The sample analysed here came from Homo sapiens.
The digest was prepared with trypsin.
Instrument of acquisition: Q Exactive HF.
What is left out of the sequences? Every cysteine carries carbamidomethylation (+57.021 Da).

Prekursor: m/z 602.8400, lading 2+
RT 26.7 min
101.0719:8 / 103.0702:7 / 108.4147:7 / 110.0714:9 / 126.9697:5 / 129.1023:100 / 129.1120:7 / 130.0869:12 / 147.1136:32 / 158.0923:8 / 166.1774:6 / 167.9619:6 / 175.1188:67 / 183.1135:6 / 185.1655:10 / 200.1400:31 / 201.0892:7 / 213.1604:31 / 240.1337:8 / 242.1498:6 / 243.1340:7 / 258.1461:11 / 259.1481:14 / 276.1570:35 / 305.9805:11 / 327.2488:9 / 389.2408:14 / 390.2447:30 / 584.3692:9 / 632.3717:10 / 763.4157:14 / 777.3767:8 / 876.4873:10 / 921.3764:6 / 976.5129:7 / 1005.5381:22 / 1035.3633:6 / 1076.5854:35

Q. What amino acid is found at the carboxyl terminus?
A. R (arginine).

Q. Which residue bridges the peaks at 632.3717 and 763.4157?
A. A gap of 131.0440 fits methionine (M), residue mass 131.0405.

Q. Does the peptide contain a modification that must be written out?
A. No, none to report.

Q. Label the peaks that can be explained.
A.
175.1188 y1
632.3717 y5
763.4157 y6
876.4873 y7
1005.5381 y8
1076.5854 y9
200.1400 b2
158.0923 y1-NH3
183.1135 b2-NH3
129.1120 immonium R

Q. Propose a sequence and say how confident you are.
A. KAEIMESIKR
Probability: 99%

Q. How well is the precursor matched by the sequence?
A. Theoretical m/z = 602.8395, thus error = +0.7 ppm.

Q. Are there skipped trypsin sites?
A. Yes, 2; the enzyme did not cut after K1 and K9.